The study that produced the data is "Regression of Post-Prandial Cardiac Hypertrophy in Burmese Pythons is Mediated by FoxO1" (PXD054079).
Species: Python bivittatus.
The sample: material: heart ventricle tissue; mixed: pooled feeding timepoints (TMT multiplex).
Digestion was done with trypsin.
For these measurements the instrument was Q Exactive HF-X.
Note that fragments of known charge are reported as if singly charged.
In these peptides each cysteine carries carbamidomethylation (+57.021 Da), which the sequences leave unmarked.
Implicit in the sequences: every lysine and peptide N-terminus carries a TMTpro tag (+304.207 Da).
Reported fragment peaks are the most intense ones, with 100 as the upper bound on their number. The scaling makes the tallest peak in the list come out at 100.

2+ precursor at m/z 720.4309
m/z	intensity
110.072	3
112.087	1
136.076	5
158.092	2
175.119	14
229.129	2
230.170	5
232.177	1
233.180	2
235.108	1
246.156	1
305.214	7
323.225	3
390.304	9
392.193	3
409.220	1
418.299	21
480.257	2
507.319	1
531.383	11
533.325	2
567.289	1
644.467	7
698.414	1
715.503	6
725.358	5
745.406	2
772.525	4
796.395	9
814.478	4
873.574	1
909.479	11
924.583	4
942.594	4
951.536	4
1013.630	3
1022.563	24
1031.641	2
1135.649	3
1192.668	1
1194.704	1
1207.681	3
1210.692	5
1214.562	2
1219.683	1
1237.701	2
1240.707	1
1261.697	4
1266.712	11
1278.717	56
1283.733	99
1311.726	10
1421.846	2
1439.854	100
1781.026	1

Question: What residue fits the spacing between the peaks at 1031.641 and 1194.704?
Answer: Between the peaks lies a gap of 163.063, matching tyrosine (Y), for which the residue mass is 163.063.

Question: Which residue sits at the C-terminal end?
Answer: That is arginine (R).

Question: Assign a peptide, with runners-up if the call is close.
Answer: IIIAGTSAYAR
Confidence: near certain, 99%

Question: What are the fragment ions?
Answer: Imm-R-NH3 at 112.09, Imm-Y at 136.08, y1-NH3 at 158.09, y1 at 175.12, y2-NH3 at 229.13, y2 at 246.16, tag ion at 305.21, a1 at 390.30, y3-NH3 at 392.19, y3 at 409.22, b1 at 418.30, y4 at 480.26, b2 at 531.38, y5 at 567.29, b3 at 644.47, b4 at 715.50, y7 at 725.36, b5 at 772.53, y8 at 796.40, b6 at 873.57, y9 at 909.48, b7-H2O at 942.59, b8-H2O at 1013.63, y10 at 1022.56, b8 at 1031.64, b9 at 1194.70, parent at 1439.85